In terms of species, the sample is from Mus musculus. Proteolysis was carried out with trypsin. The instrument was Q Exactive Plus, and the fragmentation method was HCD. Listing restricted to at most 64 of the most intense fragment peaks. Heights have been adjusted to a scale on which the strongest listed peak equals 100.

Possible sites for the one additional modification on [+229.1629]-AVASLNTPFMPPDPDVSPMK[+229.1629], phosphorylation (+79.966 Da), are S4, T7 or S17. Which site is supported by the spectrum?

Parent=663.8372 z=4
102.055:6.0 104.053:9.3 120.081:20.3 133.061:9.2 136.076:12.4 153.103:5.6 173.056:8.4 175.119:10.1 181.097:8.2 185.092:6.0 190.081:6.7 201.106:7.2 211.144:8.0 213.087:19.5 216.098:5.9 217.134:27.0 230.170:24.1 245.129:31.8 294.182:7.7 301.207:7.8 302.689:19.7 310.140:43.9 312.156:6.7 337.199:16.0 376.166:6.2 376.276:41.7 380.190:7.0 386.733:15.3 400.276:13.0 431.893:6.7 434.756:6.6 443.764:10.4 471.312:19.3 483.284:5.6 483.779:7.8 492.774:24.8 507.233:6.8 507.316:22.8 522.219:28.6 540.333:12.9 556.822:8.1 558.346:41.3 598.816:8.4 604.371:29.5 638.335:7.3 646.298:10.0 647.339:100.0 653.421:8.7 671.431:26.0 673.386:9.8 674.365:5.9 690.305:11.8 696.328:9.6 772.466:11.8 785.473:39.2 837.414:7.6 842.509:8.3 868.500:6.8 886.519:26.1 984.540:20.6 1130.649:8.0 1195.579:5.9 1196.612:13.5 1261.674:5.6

Localization to S17 is in line with y10(2+) at 696.328, b7 at 886.519 and b9 at 1130.649; localization to T7 is not. b4 at 558.346, b6 at 785.473 and b7 at 886.519: consistent with S17, not with S4. The peptide is [+229.1629]-AVASLNTPFMPPDPDVS[+79.9663]PMK[+229.1629]; the site is S17.

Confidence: high
What each peak is: 104.053 is immonium M, 120.081 is immonium F, 185.092 is internal PD-28, 213.087 is internal PD, 216.098 is internal NT, 217.134 is internal PF-28, 230.170 is whole tag, 245.129 is internal PF, 301.207 is b1, 302.689 is y3(2+), 310.140 is internal PPD, 312.156 is internal PDV, 337.199 is y4-98(2+), 376.276 is y1, 386.733 is y5-98(2+), 400.276 is b2, 471.312 is b3, 492.774 is y7-98(2+), 507.316 is y2, 522.219 is internal PPDPD, 540.333 is b4-18, 558.346 is b4, 598.816 is y9-98(2+), 604.371 is y3, 647.339 is y10-98(2+), 653.421 is b5-18, 671.431 is b5, 673.386 is y4-98, 696.328 is y10(2+), 772.466 is y5-98, 785.473 is b6, 886.519 is b7, 984.540 is y7-98, 1130.649 is b9, 1196.612 is y9-98, 1261.674 is b10